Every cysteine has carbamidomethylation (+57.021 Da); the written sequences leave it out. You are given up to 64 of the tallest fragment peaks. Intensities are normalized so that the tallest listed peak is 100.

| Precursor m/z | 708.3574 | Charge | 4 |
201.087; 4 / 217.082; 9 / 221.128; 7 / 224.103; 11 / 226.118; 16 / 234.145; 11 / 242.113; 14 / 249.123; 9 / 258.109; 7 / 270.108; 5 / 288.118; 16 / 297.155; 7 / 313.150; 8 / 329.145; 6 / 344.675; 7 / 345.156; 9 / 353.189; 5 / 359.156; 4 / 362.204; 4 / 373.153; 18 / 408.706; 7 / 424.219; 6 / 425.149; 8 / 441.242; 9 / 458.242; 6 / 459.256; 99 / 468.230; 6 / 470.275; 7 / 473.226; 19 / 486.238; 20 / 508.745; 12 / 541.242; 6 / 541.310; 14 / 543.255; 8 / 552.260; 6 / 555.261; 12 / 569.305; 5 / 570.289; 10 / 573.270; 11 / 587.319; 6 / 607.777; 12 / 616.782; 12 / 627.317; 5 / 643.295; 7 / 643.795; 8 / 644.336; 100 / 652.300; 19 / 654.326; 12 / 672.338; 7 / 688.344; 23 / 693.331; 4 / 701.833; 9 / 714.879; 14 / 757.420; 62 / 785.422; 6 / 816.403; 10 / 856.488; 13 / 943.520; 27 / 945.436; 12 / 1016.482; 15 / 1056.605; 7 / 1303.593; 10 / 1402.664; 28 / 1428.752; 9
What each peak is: y6+ = 644.336, y4+ = 459.256, y7+ = 757.420, b13+ = 1402.664, y9+ = 943.520, b6+ = 688.344, int. PSGML = 486.238, b8++ = 473.226, b12++ = 652.300, int. PSGM = 373.153, int. QP = 226.118, int. EAS = 288.118, b9+ = 1016.482, int. PSG = 242.113, y14++ = 714.879, b5+ = 541.310, y8+ = 856.488, b11++ = 616.782, b11-H2O++ = 607.777, b9++ = 508.745, int. PSG-H2O = 224.103, int. PSGMLS = 573.270, y2+ = 234.145, b7+ = 816.403, b12+ = 1303.593, y5-NH3+ = 570.289, int. SE = 217.082, b13++ = 701.833, y4-H2O+ = 441.242, y14+ = 1428.752, int. PQS = 313.150, b10-H2O++ = 543.255, b12-H2O++ iso1 = 643.795, y10+ = 1056.605, b4+ = 470.275, b7++ = 408.706, b6++ = 344.675, y4-H2O++ = 221.128, int. QE = 258.109, b12-H2O++ = 643.295, b10++ = 552.260, y5+ = 587.319, int. QEA = 329.145, int. EAS-H2O = 270.108, y5-H2O+ = 569.305, int. AE = 201.087, int. ASEA = 359.156, y3+ = 362.204
Matches:
- IRAEAM[Oxidation]QEASEAVPSGMLSVLGQPQSK 99%
Precursor error: +0.1 ppm | Intensity explained: 87% | Cleavages seen: 19 of 26 | Residues the ladder does not order: I1-E4, P14-M17, S26-K27

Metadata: Species sampled: Homo sapiens. The peptides come from proteins digested with trypsin. For these spectra the fragmentation method was HCD.